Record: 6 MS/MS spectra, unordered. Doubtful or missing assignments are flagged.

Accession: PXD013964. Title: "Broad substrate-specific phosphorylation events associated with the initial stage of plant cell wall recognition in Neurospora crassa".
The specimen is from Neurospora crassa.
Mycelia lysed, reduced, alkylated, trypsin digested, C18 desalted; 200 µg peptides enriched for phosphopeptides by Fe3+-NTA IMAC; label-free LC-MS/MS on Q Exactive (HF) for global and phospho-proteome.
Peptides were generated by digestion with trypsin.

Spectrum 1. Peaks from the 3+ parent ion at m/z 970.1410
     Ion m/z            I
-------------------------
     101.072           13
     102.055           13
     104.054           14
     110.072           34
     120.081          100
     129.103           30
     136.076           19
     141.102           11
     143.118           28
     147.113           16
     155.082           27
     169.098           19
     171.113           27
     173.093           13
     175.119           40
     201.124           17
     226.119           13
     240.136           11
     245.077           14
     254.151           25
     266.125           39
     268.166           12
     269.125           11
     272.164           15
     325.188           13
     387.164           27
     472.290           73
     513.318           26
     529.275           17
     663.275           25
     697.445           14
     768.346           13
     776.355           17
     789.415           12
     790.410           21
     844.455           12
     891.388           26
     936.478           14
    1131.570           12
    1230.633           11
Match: GLTAADSLVSGLES[+79.9663]PSIVTADKEDPLSR, weak; or GLTAADSLVSGLESPS[+79.9663]IVTADKEDPLSR, very weak; or GLTAADS[+79.9663]LVSGLESPSIVTADKEDPLSR, very weak; or GLTAADSLVS[+79.9663]GLESPSIVTADKEDPLSR, very weak
From protein: histidine kinase (os-1, Q1K908)
Position in protein: 1257-1284
Observed mass: 2907.401 Da
Ion assignments (first sequence): 102.055 [immonium E], 143.118 [a2], 171.113 [b2], 175.119 [y1], 254.151 [b3-H2O], 272.164 [b3], 325.188 [b4-H2O], 472.290 [y4], 844.455 [y7], 1131.570 [y10], 1230.633 [y11]

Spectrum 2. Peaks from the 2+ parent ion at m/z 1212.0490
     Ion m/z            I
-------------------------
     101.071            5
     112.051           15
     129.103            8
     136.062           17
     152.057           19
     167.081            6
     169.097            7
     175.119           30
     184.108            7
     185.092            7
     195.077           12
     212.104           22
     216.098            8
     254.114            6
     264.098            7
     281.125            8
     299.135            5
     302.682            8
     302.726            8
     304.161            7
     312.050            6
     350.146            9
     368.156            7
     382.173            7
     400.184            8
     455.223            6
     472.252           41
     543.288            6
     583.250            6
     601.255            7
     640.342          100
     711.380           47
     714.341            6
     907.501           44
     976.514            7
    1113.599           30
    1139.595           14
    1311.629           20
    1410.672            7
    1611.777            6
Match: NPSSQSLNSVGDYS[+79.9663]PVAPAPAER, very strong
From protein: Mitochondrial distribution and morphology protein 12 (mdm12, Q7SEZ6)
Position in protein: 372-394
Observed mass: 2422.083 Da
Order taken from the database: N1-P2, S4-S6, N8-S14, P15-V16, P20-A21
Ion assignments: 101.071 [immonium Q], 167.081 [int. PS-H2O], 169.097 [int. AP], 175.119 [y1], 184.108 [a2], 185.092 [int. PS], 195.077 [b2-NH3], 212.104 [b2], 216.098 [int. SQ], 281.125 [b3-H2O], 299.135 [b3], 304.161 [y2], 368.156 [b4-H2O], 400.184 [int. PSSQ], 455.223 [y4-NH3], 472.252 [y4], 543.288 [y5], 583.250 [b6-H2O], 601.255 [b6], 640.342 [y6], 711.380 [y7], 714.341 [b7], 907.501 [y9], 976.514 [y10-H3PO4], 1139.595 [y11-H3PO4], 1311.629 [y13-H3PO4], 1611.777 [y16-H3PO4]

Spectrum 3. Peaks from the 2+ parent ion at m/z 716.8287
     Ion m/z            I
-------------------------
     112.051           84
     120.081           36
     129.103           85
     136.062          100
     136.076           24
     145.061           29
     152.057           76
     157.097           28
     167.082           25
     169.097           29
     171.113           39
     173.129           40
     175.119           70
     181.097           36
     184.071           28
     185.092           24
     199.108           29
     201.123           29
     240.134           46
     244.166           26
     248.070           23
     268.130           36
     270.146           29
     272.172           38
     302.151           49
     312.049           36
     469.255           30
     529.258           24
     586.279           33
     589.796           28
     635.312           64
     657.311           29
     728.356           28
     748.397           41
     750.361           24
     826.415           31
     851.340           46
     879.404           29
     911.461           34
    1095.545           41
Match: GVT[+79.9663]PSYLGSQTSR, very strong
From protein: MARVEL domain-containing protein (NCU09527, Q7S0I2)
Position in protein: 292-304
Observed mass: 1431.643 Da
Order taken from the database: G1-V2, P4-S5, G8-S12
Ion assignments: 129.103 [a2], 136.076 [immonium Y], 157.097 [b2], 175.119 [y1], 240.134 [b3-H3PO4], 589.796 [y11-H3PO4++], 635.312 [y6], 748.397 [y7], 911.461 [y8], 1095.545 [y10]

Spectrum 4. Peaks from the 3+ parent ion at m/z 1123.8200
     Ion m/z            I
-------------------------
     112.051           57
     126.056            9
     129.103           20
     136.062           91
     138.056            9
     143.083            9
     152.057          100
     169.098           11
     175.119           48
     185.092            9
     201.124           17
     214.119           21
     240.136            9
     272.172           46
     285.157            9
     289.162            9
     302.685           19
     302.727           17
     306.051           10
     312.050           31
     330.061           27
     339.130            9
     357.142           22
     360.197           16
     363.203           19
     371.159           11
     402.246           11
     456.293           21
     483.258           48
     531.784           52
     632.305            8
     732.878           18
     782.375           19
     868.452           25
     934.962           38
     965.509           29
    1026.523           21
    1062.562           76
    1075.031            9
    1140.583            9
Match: AAAAAT[+79.9663]QMSSKPDNSTATQS[+79.9663]GGNPPPAEDLAPR, very weak; or AAAAATQMS[+79.9663]SKPDNSTATQS[+79.9663]GGNPPPAEDLAPR, very weak; or AAAAATQMSS[+79.9663]KPDNSTATQS[+79.9663]GGNPPPAEDLAPR, very weak; or AAAAATQMSSKPDNS[+79.9663]TATQS[+79.9663]GGNPPPAEDLAPR, very weak
Observed mass: 3368.438 Da
Ion assignments (first sequence): 143.083 [b2], 175.119 [y1], 214.119 [b3], 272.172 [y2], 285.157 [b4], 363.203 [int. PPPA], 456.293 [y4], 483.258 [y9++], 531.784 [y10++], 868.452 [y8], 965.509 [y9], 1062.562 [y10]

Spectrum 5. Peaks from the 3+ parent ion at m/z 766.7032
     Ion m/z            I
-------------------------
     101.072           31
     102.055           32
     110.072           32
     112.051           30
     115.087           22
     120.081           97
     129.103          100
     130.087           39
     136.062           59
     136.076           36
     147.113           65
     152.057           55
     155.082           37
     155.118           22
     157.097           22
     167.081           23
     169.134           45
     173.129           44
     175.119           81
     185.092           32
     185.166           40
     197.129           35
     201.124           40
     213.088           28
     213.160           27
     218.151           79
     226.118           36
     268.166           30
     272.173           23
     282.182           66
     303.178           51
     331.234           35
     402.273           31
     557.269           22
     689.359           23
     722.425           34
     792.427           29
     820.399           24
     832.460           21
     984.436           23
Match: VLSITTS[+79.9663]PGAGANQEDQFALAK, weak; or VLS[+79.9663]ITTSPGAGANQEDQFALAK, very weak; or VLSITT[+79.9663]SPGAGANQEDQFALAK, very weak; or VLSIT[+79.9663]TSPGAGANQEDQFALAK, very weak
From protein: Endosomal peripheral membrane protein (NCU05634, Q7S5S4)
Position in protein: 807-828
Observed mass: 2297.088 Da
Ion assignments (first sequence): 101.072 [immonium Q], 102.055 [immonium E], 120.081 [immonium F], 129.103 [y1-H2O], 130.087 [y1-NH3], 147.113 [y1], 185.166 [a2], 201.124 [y2-NH3], 213.160 [b2], 218.151 [y2], 226.118 [int. PGA], 282.182 [b3-H2O], 331.234 [y3], 402.273 [y4], 792.427 [y7]

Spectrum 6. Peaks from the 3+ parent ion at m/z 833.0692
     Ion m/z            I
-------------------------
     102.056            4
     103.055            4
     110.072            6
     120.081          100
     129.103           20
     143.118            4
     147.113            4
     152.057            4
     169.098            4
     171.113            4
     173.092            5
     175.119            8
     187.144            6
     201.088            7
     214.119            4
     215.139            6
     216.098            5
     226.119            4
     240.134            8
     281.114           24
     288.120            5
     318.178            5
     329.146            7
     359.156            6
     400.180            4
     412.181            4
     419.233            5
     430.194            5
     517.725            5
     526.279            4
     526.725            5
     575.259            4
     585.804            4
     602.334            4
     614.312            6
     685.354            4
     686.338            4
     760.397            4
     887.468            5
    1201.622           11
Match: RRETVDT[+79.9663]NPFPSSAVASPTTAGR, weak; or RRET[+79.9663]VDTNPFPSSAVASPTTAGR, weak
From protein: GYF domain-containing protein (NCU09657, Q7S266)
Position in protein: 249-271
Observed mass: 2496.186 Da
Ion assignments (first sequence): 102.056 [immonium E], 120.081 [immonium F], 143.118 [int. AV-CO], 171.113 [int. AV], 173.092 [int. TA], 175.119 [y1], 517.725 [b8-H2O++], 526.279 [b4-NH3], 526.725 [b8++], 575.259 [b9++], 602.334 [y6], 760.397 [y8], 1201.622 [y13]